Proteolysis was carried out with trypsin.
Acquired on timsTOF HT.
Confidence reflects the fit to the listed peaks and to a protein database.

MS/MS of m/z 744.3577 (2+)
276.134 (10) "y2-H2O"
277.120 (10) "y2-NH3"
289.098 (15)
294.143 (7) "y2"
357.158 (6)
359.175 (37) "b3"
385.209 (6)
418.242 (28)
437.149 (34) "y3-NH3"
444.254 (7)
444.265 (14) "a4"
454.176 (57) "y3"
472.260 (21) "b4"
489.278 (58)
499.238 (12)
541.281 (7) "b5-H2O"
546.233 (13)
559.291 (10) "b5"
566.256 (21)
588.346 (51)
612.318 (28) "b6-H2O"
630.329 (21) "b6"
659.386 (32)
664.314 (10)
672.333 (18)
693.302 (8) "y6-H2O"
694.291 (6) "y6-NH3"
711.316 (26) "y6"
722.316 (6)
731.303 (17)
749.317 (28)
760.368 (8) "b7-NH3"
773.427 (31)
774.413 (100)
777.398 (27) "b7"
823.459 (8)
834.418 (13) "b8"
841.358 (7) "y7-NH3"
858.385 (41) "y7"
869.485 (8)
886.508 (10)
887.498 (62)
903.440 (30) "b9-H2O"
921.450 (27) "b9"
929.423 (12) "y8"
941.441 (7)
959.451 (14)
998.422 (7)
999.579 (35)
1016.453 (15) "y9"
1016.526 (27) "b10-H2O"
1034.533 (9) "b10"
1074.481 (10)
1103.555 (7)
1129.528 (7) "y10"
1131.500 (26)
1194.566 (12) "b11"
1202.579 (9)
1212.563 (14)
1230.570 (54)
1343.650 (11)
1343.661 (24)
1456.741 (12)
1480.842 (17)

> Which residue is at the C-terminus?
Phenylalanine (F).

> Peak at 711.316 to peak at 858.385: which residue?
The match is phenylalanine (F): gap 147.069, residue mass 147.068.

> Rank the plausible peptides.
  MINISAFGSIC(cam)QF - 99%

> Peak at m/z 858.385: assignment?
At m/z 858.385: y7, corresponding to the last 7 residues (FGSICQF), charge 1+.

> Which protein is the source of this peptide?
Tail fiber protein (A0A6M4B9N9, Pseudomonas phage), residues 1 to 13.

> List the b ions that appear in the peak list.
b3, b4, b5, b6, b7, b8, b9, b10 and b11.